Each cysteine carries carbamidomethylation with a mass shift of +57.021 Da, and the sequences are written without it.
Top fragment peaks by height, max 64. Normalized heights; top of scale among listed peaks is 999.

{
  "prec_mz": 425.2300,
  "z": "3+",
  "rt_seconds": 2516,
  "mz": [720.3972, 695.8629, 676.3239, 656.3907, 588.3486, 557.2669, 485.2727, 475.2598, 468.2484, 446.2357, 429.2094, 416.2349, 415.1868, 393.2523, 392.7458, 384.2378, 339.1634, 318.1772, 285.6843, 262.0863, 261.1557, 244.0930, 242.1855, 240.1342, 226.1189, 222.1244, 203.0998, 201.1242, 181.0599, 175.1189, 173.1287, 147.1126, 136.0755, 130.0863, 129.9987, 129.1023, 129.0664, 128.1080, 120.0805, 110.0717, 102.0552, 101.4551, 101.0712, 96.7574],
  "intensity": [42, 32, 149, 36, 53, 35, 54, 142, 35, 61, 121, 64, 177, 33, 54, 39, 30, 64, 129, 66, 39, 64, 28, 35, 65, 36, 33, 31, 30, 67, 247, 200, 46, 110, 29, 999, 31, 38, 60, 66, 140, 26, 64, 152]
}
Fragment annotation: 129.1023 -> y1-H2O; 147.1126 -> y1; 676.3239 -> y6; 102.0552 -> imm(E); 429.2094 -> y4-NH3; 130.0863 -> y1-NH3; 318.1772 -> y3; 101.0712 -> imm(Q); 446.2357 -> y4; 485.2727 -> b4; 261.1557 -> y2; 468.2484 -> b4-NH3; 557.2669 -> y5-H2O; 242.1855 -> b2
What it could be:
  LKNEITEQGNK, 0.99
Chemical formula: C53H92N16O20 | Calculated monoisotopic mass: 1272.6674 Da | Precursor mass error: +0.6 ppm | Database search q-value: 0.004 | Precursor neutral mass: 1272.668 Da

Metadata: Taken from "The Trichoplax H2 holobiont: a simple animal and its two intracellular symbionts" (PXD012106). In terms of species, the sample is from Trichoplax sp. H2. The sample: material: whole animals. For digestion, trypsin was used. For these measurements the instrument was Q Exactive and fragmentation was done by HCD.